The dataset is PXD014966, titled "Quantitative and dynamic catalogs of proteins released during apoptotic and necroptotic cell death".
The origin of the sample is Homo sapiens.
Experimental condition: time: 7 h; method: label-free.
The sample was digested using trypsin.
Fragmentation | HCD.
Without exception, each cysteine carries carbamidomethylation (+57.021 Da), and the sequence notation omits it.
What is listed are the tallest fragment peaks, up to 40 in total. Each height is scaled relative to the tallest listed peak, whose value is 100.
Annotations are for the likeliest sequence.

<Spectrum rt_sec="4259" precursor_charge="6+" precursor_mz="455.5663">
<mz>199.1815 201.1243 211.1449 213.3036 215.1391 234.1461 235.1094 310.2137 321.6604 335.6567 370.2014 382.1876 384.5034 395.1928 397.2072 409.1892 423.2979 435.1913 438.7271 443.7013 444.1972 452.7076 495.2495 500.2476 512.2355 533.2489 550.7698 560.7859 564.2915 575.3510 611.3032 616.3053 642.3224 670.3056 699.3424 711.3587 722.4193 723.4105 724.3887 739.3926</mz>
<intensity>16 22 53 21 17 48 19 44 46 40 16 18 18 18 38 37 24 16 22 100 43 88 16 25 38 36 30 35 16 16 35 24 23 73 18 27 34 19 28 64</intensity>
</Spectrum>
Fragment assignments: {"SL internal": 201.1243, "LT internal": 215.1391, "y2": 234.1461, "FS internal": 235.1094, "b5++": 335.6567, "y3": 397.2072, "b6++": 409.1892, "b7-H2O++": 443.7013, "b7-NH3++": 444.1972, "b7++": 452.7076, "b8-H2O++": 500.2476, "y4": 512.2355, "b4": 533.2489, "b9-H2O++": 550.7698, "y5": 611.3032, "b5": 670.3056, "y6": 724.3887}
Top candidate: DRFNHFSLTLNTNHGHILVDYSK (confidence 0.90)
Bond coverage: 9 of 22
Protein: Glucose-6-phosphate isomerase (GPI, P06744)
Position in protein: 35-57